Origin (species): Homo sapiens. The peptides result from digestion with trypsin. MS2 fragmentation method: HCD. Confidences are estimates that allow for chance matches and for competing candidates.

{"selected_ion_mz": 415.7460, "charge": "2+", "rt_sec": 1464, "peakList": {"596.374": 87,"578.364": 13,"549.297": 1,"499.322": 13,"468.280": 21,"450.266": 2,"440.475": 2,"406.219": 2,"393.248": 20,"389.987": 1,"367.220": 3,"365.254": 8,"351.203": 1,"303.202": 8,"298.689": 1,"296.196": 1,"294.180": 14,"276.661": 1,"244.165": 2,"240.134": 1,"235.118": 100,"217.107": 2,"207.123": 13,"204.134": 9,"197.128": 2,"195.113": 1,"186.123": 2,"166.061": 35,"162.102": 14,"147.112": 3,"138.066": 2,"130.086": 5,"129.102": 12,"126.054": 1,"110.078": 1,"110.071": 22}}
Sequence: PHPPVVGK (99%)
Theoretical neutral mass: 829.4810 Da; Matched intensity: 75%; Source protein: Fibronectin type 3 and ankyrin repeat domains protein 1 (FANK1, Q8TC84); Residues: 12-19; Organism: Homo sapiens
Fragment annotation:
- imm(H), 110.071
- y1-H2O, 129.102
- y1-NH3, 130.086
- y1, 147.112
- y2-H2O, 186.123
- int PP, 195.113
- int PV, 197.128
- y2, 204.134
- a2, 207.123
- b2-H2O, 217.107
- b2, 235.118
- int PPV, 294.180
- int PVV, 296.196
- y6++, 298.689
- y3, 303.202
- y7++, 367.220
- int PPVV, 393.248
- int PPVVG, 450.266
- y5, 499.322
- y6, 596.374